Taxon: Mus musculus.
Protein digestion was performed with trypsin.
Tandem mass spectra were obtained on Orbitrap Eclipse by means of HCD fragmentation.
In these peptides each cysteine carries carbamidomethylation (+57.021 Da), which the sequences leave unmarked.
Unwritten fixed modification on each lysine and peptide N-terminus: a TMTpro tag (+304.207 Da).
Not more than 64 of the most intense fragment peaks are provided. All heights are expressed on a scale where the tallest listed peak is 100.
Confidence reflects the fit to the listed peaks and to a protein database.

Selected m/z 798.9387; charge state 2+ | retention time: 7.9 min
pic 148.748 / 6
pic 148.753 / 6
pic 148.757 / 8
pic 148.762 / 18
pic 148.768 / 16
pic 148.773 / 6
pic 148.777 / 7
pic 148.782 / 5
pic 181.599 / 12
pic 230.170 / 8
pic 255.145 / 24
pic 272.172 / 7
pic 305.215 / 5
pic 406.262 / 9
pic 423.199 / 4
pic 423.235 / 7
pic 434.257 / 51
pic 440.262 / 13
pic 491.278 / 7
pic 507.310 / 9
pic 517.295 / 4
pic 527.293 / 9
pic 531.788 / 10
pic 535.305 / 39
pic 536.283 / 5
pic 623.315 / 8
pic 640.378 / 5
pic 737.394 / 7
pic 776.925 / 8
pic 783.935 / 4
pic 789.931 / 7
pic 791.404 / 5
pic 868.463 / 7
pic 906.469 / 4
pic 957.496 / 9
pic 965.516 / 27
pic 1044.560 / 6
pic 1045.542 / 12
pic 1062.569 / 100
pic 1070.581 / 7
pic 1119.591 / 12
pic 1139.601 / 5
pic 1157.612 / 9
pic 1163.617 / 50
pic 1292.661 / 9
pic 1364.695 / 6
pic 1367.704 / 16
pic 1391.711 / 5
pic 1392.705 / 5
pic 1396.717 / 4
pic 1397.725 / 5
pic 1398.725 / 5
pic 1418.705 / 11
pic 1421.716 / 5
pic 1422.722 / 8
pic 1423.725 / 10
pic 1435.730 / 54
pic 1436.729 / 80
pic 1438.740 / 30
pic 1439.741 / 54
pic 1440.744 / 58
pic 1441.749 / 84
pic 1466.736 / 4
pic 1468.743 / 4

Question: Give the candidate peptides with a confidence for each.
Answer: {"ETPPGGNLSPAPR": "99%"}

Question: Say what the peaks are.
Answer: {"y2": 272.17, "y4": 440.26, "y5": 527.29, "y6": 640.38, "y9": 868.46, "y10": 965.52, "y11": 1062.57, "y11^2": 531.79, "y12": 1163.62, "b1": 434.26, "b2": 535.31, "b7": 957.50, "b8": 1070.58, "b9": 1157.61, "y2-17": 255.15, "y4-17": 423.24, "y7-17": 737.39, "y11-18": 1044.56, "y11-17": 1045.54, "b2-18": 517.30, "b9-18": 1139.60, "a1": 406.26, "a2": 507.31, "precursor-18^2": 789.93, "internal PPGGN": 423.20, "internal PPGGNL": 536.28, "intact tag": 305.22}

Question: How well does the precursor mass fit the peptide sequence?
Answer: The theoretical value, m/z 798.9369, yields a relative error of +2.3 ppm.

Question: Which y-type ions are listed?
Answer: y2, y4, y5, y6, y9, y10, y11 and y12.

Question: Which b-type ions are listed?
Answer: b1, b2, b7, b8 and b9.

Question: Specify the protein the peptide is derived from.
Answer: Protein PRRC2A (Prrc2a, Q7TSC1), residues 994 to 1006.